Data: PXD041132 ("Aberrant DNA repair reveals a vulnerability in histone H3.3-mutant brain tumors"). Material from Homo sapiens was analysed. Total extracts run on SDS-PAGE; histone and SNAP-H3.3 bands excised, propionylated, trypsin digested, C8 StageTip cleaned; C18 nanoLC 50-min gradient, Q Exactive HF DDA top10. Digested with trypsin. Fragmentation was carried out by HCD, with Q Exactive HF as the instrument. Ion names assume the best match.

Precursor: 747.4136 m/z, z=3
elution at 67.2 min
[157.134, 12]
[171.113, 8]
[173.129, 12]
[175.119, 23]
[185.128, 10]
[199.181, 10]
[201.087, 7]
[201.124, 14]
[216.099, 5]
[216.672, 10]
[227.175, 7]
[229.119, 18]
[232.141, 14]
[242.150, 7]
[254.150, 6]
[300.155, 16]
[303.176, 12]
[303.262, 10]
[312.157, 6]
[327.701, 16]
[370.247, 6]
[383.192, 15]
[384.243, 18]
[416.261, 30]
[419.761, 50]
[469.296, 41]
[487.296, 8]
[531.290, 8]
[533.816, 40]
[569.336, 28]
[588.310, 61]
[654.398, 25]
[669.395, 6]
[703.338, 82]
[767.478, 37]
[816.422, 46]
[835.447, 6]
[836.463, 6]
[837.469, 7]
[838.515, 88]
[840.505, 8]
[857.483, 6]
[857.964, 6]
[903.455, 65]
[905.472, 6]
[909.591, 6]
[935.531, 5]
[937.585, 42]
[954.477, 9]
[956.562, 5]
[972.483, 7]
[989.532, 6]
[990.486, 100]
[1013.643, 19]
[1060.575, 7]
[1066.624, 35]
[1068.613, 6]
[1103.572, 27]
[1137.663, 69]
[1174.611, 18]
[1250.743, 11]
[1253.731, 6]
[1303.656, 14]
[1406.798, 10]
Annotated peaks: 175.119 y1, 232.141 y2, 303.176 y3, 416.261 y4, 531.290 y5, 588.310 y6, 703.338 y7, 816.422 y8, 903.455 y9, 990.486 y10, 1103.572 y11, 1174.611 y12, 1303.656 y13, 654.398 b5, 327.701 b5 2+, 767.478 b6, 384.243 b6 2+, 838.515 b7, 419.761 b7 2+, 937.585 b8, 469.296 b8 2+, 1066.624 b9, 533.816 b9 2+, 1137.663 b10, 569.336 b10 2+, 1250.743 b11, 669.395 b12 2+, 972.483 y10-H2O, 1406.798 b13-H2O, 909.591 a8, 157.134 AI-CO internal, 171.113 AV internal, 173.129 LS-CO internal, 185.128 AI internal, 201.087 EA internal, 201.124 LS internal, 229.119 VE internal, 242.150 LAG internal, 300.155 AVE internal
First choice: RAIEK(+56.03)LAVEALSSLDGDLAGR
Assignment confidence: very likely
PTMs: propionylation on K5
Elemental formula: C96H166N28O33
Theoretical neutral mass: 2239.2172 Da
Precursor mass error: +0.8 ppm
Bonds covered: 16 of 20
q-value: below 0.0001
Species: Homo sapiens
Precursor neutral mass: 2239.219 Da
Order taken from the database: R1-K5